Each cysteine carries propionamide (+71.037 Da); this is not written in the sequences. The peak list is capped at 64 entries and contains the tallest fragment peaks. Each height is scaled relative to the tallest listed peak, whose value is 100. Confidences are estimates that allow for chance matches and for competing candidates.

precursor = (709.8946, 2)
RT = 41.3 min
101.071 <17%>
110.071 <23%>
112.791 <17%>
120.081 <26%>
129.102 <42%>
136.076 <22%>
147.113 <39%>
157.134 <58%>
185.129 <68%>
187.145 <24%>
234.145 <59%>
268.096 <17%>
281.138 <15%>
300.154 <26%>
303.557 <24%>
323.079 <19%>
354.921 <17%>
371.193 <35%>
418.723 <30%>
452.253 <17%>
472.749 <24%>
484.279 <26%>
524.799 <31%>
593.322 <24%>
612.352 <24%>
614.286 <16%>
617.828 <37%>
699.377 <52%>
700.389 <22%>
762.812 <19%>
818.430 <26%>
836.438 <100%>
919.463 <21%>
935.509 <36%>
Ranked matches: {"ALADLVHSHLQSK": "secure, 99%"}
Modifications: none
Monoisotopic mass: 1417.7678 Da
Precursor mass error: +4.8 ppm
Backbone bonds with an ion: 9 of 12
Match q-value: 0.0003
Taxon: Bos taurus
Neutral mass: 1417.775 Da
Peak identities:
mz,ion
836.438,y7+
185.129,b2+
234.145,y2+
157.134,a2+
699.377,y6+
129.102,y1-H2O+
147.113,y1+
617.828,y11++
935.509,y8+
371.193,b4+
524.799,y9++
418.723,y7++
818.430,y7-H2O+
484.279,b5+
300.154,internal-LAD
593.322,b11++
612.352,y5+
472.749,b9++
110.071,imm. H
101.071,imm. Q

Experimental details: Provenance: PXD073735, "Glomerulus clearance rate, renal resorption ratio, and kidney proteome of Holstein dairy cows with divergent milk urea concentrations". Source species: Bos taurus. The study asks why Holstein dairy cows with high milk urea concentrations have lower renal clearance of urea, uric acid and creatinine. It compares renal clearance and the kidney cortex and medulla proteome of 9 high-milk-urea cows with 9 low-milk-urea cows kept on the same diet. Sample details: strain: German Holstein; material: kidney cortex and medulla; medium: total mixed ration, 15% crude protein. Cleavage enzyme: trypsin. Mass spectrometer used: Q Exactive HF.